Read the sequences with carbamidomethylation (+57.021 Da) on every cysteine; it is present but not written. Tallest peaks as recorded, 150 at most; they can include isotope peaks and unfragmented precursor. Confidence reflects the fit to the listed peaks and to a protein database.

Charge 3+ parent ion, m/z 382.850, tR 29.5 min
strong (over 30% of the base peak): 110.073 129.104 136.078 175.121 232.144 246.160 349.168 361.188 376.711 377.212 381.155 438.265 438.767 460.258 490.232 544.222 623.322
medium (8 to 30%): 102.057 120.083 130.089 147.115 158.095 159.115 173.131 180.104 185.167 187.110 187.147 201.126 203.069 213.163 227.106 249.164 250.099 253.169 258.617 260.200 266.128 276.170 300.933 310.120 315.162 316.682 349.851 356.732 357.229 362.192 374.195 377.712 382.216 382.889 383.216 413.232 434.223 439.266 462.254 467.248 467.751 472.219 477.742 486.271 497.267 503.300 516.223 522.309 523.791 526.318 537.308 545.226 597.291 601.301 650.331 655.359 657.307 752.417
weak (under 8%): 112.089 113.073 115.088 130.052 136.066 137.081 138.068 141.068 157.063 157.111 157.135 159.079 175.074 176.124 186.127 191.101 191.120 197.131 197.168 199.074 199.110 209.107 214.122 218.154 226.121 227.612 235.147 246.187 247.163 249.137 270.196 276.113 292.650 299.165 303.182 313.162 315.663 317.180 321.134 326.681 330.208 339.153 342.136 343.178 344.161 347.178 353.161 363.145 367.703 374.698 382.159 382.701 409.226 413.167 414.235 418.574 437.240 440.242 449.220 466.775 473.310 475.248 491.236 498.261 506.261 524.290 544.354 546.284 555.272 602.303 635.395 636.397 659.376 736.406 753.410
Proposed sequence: DGHAYIEDAR
Certainty: 99%
Monoisotopic mass: 1145.5102 Da
Share of listed intensity explained: 33%
Species: Brochothrix thermosphacta
Precursor neutral mass: 1145.528 Da
Order taken from the database: D1-H3
Ion assignments: [(246.160, "y2"), (361.188, "y3"), (136.078, "Y immonium"), (544.222, "b5"), (175.121, "y1"), (381.155, "b4"), (110.073, "H immonium"), (490.232, "y4"), (102.057, "E immonium"), (472.219, "y4-18"), (516.223, "a5"), (362.192, "y3 13C"), (310.120, "b3"), (158.095, "y1-17"), (657.307, "b6"), (266.128, "internal GHA"), (545.226, "b5 13C"), (112.089, "R-17 immonium"), (491.236, "y4 13C"), (363.145, "b4-18"), (247.163, "y2 13C"), (382.159, "b4 13C"), (353.161, "a4"), (343.178, "y3-18"), (176.124, "y1 13C"), (344.161, "y3-17"), (157.111, "y1-18"), (137.081, "Y immonium 13C")]
Looks chimeric with: M(ox)GAHIYVEGR, 3+, precursor 383.53. Ions: y2 232.144, b4 413.167, y4 460.258, y5 623.322, y6 736.406

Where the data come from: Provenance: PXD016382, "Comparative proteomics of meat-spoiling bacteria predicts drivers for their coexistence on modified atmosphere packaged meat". Sample details: material: bacterial cells; medium: meat simulation medium; time: exponential growth phase. Proteins were cut into peptides with trypsin. The instrument in this experiment was Q Exactive HF-X; ions were fragmented by HCD.